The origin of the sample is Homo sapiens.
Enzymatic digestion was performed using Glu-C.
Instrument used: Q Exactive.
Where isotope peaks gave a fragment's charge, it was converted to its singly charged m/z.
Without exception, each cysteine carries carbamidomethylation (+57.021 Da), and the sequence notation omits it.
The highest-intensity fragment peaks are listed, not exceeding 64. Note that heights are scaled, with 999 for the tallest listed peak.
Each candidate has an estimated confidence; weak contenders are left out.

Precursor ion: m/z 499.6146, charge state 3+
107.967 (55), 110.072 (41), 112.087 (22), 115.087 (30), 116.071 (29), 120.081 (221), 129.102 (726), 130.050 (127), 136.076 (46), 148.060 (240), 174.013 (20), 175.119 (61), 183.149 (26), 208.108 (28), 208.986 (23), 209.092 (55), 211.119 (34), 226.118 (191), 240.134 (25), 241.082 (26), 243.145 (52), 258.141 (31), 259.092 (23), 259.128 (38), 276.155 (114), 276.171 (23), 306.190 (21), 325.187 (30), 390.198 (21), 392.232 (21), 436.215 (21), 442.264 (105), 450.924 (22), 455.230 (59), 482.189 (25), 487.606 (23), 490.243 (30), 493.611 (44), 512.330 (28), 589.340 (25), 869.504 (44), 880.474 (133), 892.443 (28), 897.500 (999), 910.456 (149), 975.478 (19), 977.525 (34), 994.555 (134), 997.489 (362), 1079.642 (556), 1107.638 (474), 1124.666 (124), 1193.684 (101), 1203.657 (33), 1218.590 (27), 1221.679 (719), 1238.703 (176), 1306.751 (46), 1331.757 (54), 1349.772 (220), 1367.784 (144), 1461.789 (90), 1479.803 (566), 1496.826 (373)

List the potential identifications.
ARINRATNPLNKE (very high, 99%)

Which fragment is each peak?
112.087 imm(R-NH3), 130.050 y1-H2O, 148.060 y1, 211.119 b2-NH3, 243.145 internal-NK, 258.141 y2-H2O, 259.128 y2-NH3, 276.155 y2, 306.190 b5(2+), 325.187 internal-NPL, 390.198 y3, 392.232 b7(2+), 493.611 parent-H2O(3+), 869.504 a8, 880.474 b8-NH3, 897.500 b8, 977.525 b9-NH3, 994.555 b9, 1079.642 a10, 1107.638 b10, 1193.684 a11, 1221.679 b11, 1331.757 b12-H2O, 1349.772 b12, 1496.826 parent

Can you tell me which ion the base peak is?
m/z 897.500 is identified as b8, representing the first 8 residues (ARINRATN), charge 1+.

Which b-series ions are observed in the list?
b5, b7, b8, b9, b10, b11 and b12.

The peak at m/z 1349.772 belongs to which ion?
The ion b12 gives the peak at m/z 1349.772; it corresponds to the first 12 residues (ARINRATNPLNK), charge 1+.